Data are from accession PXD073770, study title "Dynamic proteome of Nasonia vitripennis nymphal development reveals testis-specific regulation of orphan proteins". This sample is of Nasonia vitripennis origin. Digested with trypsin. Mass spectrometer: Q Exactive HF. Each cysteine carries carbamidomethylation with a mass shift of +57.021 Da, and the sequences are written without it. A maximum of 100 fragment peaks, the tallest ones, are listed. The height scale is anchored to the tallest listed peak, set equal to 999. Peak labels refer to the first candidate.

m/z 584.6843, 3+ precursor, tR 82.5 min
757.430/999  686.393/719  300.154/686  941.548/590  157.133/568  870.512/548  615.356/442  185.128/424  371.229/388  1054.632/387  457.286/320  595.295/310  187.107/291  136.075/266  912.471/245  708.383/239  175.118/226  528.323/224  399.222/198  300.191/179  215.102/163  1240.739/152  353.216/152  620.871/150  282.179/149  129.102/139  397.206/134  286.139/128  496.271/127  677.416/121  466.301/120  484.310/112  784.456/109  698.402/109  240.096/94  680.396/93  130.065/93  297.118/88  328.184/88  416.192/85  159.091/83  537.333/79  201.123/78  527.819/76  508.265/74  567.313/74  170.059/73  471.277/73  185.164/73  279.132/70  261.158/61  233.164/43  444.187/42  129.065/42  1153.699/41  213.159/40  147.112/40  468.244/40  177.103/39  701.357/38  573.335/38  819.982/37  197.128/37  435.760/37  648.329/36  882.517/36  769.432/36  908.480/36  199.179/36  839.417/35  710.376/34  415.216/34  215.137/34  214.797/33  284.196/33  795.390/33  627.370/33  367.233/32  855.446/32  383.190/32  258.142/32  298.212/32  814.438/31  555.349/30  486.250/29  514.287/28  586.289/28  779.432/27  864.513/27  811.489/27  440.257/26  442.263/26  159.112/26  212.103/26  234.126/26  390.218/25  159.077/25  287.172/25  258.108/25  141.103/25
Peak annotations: 175.12 -> y1+ | 457.29 -> y4+ | 528.32 -> y5+ | 615.36 -> y6+ | 686.39 -> y7+ | 757.43 -> y8+ | 870.51 -> y9+ | 435.76 -> y9++ | 941.55 -> y10+ | 471.28 -> y10++ | 1054.63 -> y11+ | 527.82 -> y11++ | 1153.70 -> y12+ | 1240.74 -> y13+ | 620.87 -> y13++ | 677.42 -> y14++ | 784.46 -> y16++ | 819.98 -> y17++ | 185.13 -> b2+ | 300.15 -> b3+ | 399.22 -> b4+ | 698.40 -> b7+ | 811.49 -> b8+ | 882.52 -> b9+ | 440.26 -> y4-NH3+ | 680.40 -> b7-H2O+ | 864.51 -> b9-H2O+ | 157.13 -> a2+ | 371.23 -> a4+ | 159.08 -> AS internal | 159.11 -> SV-CO internal | 185.16 -> VI-CO internal | 187.11 -> SV internal | 201.12 -> IS internal | 213.16 -> VI internal | 215.10 -> DV internal | 282.18 -> VIS-H2O internal | 284.20 -> VLA internal | 286.14 -> ADV internal | 298.21 -> LAL internal | 300.19 -> VIS internal | 328.18 -> DVI internal | 415.22 -> DVIS internal
Putative peptide: LADVISVLALAASAPGKR
Estimated confidence: 99%
Mass error: +0.3 ppm
Intensity explained: 70%
Backbone bonds with an ion: 15 of 17
Protein: 26S proteasome non-ATPase regulatory subunit 2 (A0A7M7G7S1)
Residues the ladder does not order: P15-K17
Probable co-eluting peptide: EQGFLSFWR, charge 2, m/z 585.29; its peaks: 258.11 -> b2+ | 508.27 -> y3+ | 595.30 -> y4+ | 708.38 -> y5+ | 855.45 -> y6+ | 912.47 -> y7+